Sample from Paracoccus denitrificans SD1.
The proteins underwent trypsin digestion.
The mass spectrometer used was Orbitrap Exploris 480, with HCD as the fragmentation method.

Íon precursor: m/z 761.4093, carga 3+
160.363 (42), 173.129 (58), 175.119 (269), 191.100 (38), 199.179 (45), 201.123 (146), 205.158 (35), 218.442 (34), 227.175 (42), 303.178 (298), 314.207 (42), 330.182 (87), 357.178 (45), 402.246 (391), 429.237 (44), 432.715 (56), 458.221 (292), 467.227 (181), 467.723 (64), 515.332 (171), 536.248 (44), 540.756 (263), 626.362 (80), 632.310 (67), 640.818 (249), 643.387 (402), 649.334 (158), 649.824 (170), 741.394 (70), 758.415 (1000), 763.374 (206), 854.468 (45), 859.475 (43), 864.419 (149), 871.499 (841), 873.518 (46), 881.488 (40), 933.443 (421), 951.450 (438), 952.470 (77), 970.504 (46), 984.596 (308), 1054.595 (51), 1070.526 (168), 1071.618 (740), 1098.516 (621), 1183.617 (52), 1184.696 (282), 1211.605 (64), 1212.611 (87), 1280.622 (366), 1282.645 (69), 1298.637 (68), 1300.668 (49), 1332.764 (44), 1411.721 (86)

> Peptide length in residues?
Peptide length = 19 residues.

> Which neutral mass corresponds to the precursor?
Computed: 2281.206 Da. Method: (m/z − 1.00728) × 3.

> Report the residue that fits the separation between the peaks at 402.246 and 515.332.
The peaks are 113.086 apart, matching leucine or isoleucine (L/I) with residue mass 113.084.

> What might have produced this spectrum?
RYDTLNTSFISLLDQIVQR
Estimated confidence: high
Other candidates: none in contention

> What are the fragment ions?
[(758.42, "y(6)"), (871.50, "y(7)"), (1071.62, "y(9)"), (1098.52, "b(9)"), (951.45, "b(8)"), (933.44, "b(8)-H2O"), (643.39, "y(5)"), (402.25, "y(3)"), (1280.62, "b(11)-H2O"), (984.60, "y(8)"), (303.18, "y(2)"), (1184.70, "y(10)"), (175.12, "y(1)"), (540.76, "b(9)-H2O(2+)"), (640.82, "b(11)-H2O(2+)"), (763.37, "b(6)"), (467.23, "b(8)-H2O(2+)"), (515.33, "y(4)"), (649.82, "b(11)(2+)"), (1070.53, "a(9)"), (649.33, "b(5)"), (864.42, "b(7)"), (201.12, "int. IS"), (1212.61, "b(10)+i"), (1411.72, "b(12)"), (626.36, "y(5)-NH3"), (741.39, "y(6)-NH3"), (1298.64, "b(11)"), (632.31, "b(5)-NH3"), (1211.61, "b(10)"), (467.72, "b(8)-NH3(2+)"), (173.13, "int. IS-CO"), (432.72, "b(7)(2+)"), (1183.62, "a(10)"), (1054.60, "y(9)-NH3"), (199.18, "int. LL-CO"), (854.47, "y(7)-NH3"), (357.18, "int. LDQ"), (536.25, "b(4)"), (429.24, "int. SLLD"), (227.18, "int. LL"), (314.21, "int. ISL")]

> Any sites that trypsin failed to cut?
Yes, 1: after R1.